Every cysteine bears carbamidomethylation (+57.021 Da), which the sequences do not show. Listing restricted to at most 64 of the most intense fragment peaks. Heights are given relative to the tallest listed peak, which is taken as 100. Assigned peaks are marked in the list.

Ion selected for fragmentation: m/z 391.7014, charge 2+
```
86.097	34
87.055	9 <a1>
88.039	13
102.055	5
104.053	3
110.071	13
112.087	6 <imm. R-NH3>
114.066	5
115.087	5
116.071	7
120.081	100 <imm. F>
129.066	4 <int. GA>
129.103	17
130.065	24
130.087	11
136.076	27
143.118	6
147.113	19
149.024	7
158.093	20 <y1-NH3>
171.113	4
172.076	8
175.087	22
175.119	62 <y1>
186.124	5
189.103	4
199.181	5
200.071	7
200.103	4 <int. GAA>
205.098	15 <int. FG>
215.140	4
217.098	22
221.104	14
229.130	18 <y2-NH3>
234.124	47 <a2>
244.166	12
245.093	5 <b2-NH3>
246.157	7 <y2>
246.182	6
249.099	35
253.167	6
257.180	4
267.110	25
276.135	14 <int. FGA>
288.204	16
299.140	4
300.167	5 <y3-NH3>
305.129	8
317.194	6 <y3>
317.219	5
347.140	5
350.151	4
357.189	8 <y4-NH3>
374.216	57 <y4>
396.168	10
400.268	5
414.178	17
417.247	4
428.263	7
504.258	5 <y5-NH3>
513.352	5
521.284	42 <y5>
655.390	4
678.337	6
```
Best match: NFFGAAR (very strong)
Modified residues: none
Monoisotopic mass: 781.3871 Da
Mass error: +1.4 ppm
Share of listed intensity explained: 47%
Cleavages seen: 5 of 6
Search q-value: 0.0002
Organism: Fusobacterium nucleatum
Order taken from the database: N1-F2

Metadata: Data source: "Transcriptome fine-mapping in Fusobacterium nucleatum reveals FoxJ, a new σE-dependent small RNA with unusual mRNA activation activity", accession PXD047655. The sample was obtained from Fusobacterium nucleatum subsp. nucleatum ATCC 23726. Sample details: strain: ATCC 23726; material: cells; genome: NZ_CP028109.1. Enzyme: trypsin. The spectra come from Orbitrap Fusion, and fragmentation was by HCD.